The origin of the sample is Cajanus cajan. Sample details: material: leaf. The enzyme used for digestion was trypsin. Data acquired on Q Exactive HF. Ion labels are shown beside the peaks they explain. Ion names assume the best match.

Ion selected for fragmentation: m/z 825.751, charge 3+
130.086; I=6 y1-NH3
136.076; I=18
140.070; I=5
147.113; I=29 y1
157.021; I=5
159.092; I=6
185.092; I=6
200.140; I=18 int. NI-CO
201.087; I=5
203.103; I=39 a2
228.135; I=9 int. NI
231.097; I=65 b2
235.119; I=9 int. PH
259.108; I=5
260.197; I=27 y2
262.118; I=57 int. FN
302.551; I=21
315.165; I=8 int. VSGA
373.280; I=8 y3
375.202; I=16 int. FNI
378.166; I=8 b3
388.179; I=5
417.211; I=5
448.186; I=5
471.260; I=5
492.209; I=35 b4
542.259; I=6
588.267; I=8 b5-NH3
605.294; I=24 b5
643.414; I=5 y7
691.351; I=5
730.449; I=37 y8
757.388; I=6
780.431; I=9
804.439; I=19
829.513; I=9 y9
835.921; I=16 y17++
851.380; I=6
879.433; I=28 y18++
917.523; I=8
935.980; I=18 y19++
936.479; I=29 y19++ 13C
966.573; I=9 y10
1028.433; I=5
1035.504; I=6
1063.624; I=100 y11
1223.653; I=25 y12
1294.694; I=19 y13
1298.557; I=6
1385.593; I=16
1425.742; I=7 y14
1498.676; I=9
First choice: TEFNILSGTSMAC[+57.0215]PHVSGAAALLK [confident]
Modifications: carbamidomethylation on C13
Elemental formula: C107H175N29O34S2
Matched intensity: 78%
Cleavages seen: 17 of 23
Protein match: Subtilisin-like protease (KK1_021953, A0A151TMP3)
Protein positions: 307-330
Order not shown by the fragments: T1-E2, G8-S10, G18-A21